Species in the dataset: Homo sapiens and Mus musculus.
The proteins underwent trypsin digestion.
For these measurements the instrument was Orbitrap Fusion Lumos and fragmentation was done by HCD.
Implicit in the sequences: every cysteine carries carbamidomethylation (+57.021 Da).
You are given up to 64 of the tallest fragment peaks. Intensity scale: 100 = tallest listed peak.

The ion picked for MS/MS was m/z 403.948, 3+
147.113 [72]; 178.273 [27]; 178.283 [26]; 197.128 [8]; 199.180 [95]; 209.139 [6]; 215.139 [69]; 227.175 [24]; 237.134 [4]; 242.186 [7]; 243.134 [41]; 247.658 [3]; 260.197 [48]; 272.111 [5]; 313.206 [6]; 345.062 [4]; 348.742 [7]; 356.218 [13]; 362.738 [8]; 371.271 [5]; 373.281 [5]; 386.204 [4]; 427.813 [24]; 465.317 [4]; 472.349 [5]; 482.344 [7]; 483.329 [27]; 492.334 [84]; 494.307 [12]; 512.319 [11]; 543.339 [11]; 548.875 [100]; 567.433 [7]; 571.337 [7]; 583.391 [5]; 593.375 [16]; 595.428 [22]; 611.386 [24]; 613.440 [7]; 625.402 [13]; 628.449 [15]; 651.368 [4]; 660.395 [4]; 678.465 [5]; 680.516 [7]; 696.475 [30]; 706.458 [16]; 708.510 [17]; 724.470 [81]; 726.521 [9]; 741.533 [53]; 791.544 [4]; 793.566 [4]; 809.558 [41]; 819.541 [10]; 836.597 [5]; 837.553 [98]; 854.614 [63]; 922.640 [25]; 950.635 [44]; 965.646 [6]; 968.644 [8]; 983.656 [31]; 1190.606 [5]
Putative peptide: ILEIIRVILK 99%
Chemical formula: C58H108N14O13; Monoisotopic mass: 1208.8220 Da; Explained intensity: 70%; Observed mass: 1208.822 Da
Identified fragments:
147.113 [72] = y1; 178.273 [27] = unknown; 178.283 [26] = unknown; 197.128 [8] = unknown; 199.180 [95] = a2; 209.139 [6] = unknown; 215.139 [69] = internal LE-CO; 227.175 [24] = b2; 237.134 [4] = unknown; 242.186 [7] = y2-H2O; 243.134 [41] = internal LE; 247.658 [3] = unknown; 260.197 [48] = y2; 272.111 [5] = unknown; 313.206 [6] = unknown; 345.062 [4] = unknown; 348.742 [7] = unknown; 356.218 [13] = b3; 362.738 [8] = unknown; 371.271 [5] = y6^2; 373.281 [5] = y3; 386.204 [4] = unknown; 427.813 [24] = y7^2; 465.317 [4] = unknown; 472.349 [5] = y4; 482.344 [7] = internal IIRV; 483.329 [27] = y8-H2O^2; 492.334 [84] = y8^2; 494.307 [12] = unknown; 512.319 [11] = internal EIIR; 543.339 [11] = unknown; 548.875 [100] = y9^2; 567.433 [7] = unknown; 571.337 [7] = unknown; 583.391 [5] = unknown; 593.375 [16] = unknown; 595.428 [22] = unknown; 611.386 [24] = unknown; 613.440 [7] = unknown; 625.402 [13] = unknown; 628.449 [15] = y5; 651.368 [4] = unknown; 660.395 [4] = unknown; 678.465 [5] = unknown; 680.516 [7] = unknown; 696.475 [30] = unknown; 706.458 [16] = unknown; 708.510 [17] = unknown; 724.470 [81] = unknown; 726.521 [9] = unknown; 741.533 [53] = y6; 791.544 [4] = unknown; 793.566 [4] = unknown; 809.558 [41] = a7; 819.541 [10] = b7-H2O; 836.597 [5] = unknown; 837.553 [98] = b7; 854.614 [63] = y7; 922.640 [25] = a8; 950.635 [44] = b8; 965.646 [6] = y8-H2O; 968.644 [8] = unknown; 983.656 [31] = y8; 1190.606 [5] = unknown